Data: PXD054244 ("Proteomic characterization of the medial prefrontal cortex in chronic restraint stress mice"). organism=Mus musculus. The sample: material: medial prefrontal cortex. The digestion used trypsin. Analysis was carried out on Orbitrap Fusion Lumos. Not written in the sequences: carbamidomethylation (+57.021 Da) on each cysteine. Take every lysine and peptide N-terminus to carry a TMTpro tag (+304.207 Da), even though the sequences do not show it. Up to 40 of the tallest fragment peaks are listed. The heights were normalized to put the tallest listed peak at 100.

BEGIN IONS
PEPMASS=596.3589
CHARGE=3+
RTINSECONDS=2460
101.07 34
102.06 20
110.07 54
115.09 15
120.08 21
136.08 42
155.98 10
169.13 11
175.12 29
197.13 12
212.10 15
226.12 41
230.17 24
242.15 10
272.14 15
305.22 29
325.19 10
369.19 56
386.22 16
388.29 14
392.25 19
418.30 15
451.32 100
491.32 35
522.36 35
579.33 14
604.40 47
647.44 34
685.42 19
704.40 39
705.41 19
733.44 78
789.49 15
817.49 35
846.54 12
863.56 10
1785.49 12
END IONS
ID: SVIELQQYAK (confidence 99%)
Elemental formula: C69[13C]14H137N15[15N]4O23
Theoretical neutral mass: 1786.0486 Da
Cleavages seen: 8 of 9
Measured neutral mass: 1786.055 Da
Annotated peaks: y(1) (451.32), b(4) (733.44), b(3) (604.40), immonium Y (136.08), b(2) (491.32), y(2) (522.36), immonium Q (101.07), intact tag (305.22), immonium E (102.06), b(1) (392.25), y(3) (685.42), b(5) (846.54)